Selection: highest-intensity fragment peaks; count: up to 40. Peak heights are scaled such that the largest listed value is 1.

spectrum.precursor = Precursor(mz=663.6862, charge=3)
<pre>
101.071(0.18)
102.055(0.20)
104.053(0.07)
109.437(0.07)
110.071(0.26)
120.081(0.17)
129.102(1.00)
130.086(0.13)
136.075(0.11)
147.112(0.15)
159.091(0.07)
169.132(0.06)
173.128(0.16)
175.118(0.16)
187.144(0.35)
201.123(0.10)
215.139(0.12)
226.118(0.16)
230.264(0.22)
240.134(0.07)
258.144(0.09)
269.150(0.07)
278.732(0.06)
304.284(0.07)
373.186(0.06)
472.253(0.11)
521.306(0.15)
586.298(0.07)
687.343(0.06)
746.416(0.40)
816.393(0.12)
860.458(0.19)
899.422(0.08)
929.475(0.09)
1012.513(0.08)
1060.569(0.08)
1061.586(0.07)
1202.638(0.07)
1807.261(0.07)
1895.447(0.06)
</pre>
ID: LKAMDQEITVNPQFVQK
Match probability: 0.90
Chemical formula: C88H145N23O27S
Calculated monoisotopic mass: 1988.0401 Da
Mass error: -1.7 ppm
Share of listed intensity explained: 57%
Cleavages seen: 7 of 16
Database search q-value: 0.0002
Taxon: Homo sapiens
Precursor neutral mass: 1988.037 Da
Order not shown by the fragments: L1-Q6, T9-V10, P12-Q13, F14-Q16
Peak annotations: 147.112: y1, 521.306: y4, 746.416: y6, 860.458: y7, 1060.569: y9, 687.343: b6, 816.393: b7, 929.475: b8, 129.102: y1-H2O, 130.086: y1-NH3, 258.144: y2-NH3, 1012.513: b9-H2O, 373.186: int PQF, 472.253: int PQFV, 101.071: immonium Q, 102.055: immonium E, 104.053: immonium M, 120.081: immonium F

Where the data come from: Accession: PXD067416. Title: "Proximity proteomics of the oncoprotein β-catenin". Organism(s): Homo sapiens. Experimental condition: strain: HEK293T; material: cells, streptavidin pull-down of biotinylated proteins; treatment: biotin; dose: 500 µM biotin; time: 3 h biotin labelling; medium: DMEM with 10% fetal bovine serum. Proteolysis: trypsin. How were the spectra acquired? On LTQ Orbitrap Velos, using HCD.